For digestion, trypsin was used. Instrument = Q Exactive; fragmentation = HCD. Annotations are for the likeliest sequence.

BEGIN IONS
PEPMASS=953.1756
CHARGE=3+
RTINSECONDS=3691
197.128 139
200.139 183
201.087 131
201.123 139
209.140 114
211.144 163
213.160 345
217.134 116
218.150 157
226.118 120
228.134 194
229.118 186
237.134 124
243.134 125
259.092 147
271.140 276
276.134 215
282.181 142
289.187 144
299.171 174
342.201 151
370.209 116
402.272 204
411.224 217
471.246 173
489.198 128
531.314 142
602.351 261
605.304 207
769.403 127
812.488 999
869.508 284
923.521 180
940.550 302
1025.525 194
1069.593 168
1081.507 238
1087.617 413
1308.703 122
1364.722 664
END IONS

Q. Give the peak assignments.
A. y2 at 218.150 | y3 at 289.187 | y4 at 402.272 | y5 at 531.314 | y6 at 602.351 | y8 at 812.488 | y9 at 940.550 | y10 at 1087.617 | y13 at 1364.722 | b2 at 213.160 | b3 at 342.201 | b4 at 471.246 | b7 at 769.403 | b10 at 1025.525 | y2-H2O at 200.139 | y2-NH3 at 201.123 | y9-NH3 at 923.521 | int. AE at 201.087 | int. PI at 211.144 | int. QP at 226.118 | int. LN at 228.134 | int. VE at 229.118 | int. EL at 243.134 | int. EE at 259.092 | int. AAQ at 271.140 | int. FQ at 276.134 | int. PIA at 282.181 | int. LNA at 299.171 | int. LNAA at 370.209 | int. PIAE at 411.224

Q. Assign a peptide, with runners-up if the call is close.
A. IVEELNAAQGVVGNVGGYFQPIAELAAK
ID confidence: 99%

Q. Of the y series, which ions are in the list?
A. y2, y3, y4, y5, y6, y8, y9, y10 and y13.

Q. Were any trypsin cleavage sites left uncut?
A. No missed cleavages.